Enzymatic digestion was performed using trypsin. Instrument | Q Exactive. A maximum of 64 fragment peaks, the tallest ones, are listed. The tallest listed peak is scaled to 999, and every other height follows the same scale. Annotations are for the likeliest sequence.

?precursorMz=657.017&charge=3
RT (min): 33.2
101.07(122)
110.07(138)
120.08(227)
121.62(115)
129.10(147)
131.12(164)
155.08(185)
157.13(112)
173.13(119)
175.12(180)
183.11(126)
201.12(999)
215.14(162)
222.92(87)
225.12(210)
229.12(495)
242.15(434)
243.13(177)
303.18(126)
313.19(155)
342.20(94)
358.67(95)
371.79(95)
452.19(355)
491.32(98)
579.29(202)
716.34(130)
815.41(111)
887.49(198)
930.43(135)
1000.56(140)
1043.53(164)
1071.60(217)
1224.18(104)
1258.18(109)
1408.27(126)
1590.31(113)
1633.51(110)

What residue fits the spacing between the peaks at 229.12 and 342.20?
Gap 113.08: leucine or isoleucine (L/I), residue mass 113.08.

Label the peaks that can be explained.
175.12,y1 +R
303.18,y2 +Q
579.29,y4 +FE
716.34,y5 +H
358.67,y5++
815.41,y6 +V
930.43,y7 +D
1043.53,y8 +I
229.12,b2 +DL
342.20,b3 +L
201.12,a2
215.14,internal TL
225.12,internal LE-H2O
242.15,internal LQ
243.13,internal LE
101.07,immonium Q
110.07,immonium H
120.08,immonium F

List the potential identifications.
  DLLELQTLIDVHFEQR (almost certain, 99%)

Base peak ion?
It is a2 at m/z 201.12: the first 2 residues (DL), charge 1+, minus CO.

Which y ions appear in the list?
y1, y2, y4, y5, y6, y7 and y8.

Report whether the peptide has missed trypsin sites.
Zero missed sites.

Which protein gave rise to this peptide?
Troponin T, slow skeletal muscle (TNNT1, P13805), residues 74 to 89.